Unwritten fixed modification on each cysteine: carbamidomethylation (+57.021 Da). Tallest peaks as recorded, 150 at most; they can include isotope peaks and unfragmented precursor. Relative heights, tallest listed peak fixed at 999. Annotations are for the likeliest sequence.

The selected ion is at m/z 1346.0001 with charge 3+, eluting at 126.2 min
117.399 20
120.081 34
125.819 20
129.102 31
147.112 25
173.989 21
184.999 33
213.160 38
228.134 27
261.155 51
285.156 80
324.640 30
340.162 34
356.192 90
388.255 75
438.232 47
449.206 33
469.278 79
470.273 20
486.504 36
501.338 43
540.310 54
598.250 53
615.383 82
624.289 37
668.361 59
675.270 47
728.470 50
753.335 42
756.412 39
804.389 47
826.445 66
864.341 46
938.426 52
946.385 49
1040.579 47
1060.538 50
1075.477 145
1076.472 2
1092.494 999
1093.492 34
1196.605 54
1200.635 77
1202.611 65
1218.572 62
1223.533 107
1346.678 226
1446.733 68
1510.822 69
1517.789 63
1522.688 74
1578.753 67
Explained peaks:
  120.081 immonium F
  129.102 y1-H2O
  147.112 y1
  228.134 internal IN
  261.155 y2
  285.156 b2
  340.162 internal PGGQ
  356.192 b3
  469.278 b4
  470.273 b9 2+
  540.310 b5
  624.289 y5
  668.361 b6
  753.335 y6
  826.445 b8
  938.426 y8
  1075.477 y10-NH3
  1076.472 y10-NH3 isotope
  1092.494 y10
  1093.492 y10 isotope
  1200.635 b11
  1223.533 y11
  1517.789 b14
Match: [+42.0106]-NKALAQSAINFIGM[+15.9949]GVSGGEIGALTGPSLMPGGQEEAYNK (very low) or NK[+42.0106]ALAQSAINFIGM[+15.9949]GVSGGEIGALTGPSLMPGGQEEAYNK (very low)
Measured neutral mass: 4034.978 Da

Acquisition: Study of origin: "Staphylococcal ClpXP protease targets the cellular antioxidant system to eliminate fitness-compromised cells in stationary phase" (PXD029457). The sample was obtained from Staphylococcus aureus. Peptides were produced with trypsin as the protease. Instrument for these spectra: Orbitrap Fusion Lumos.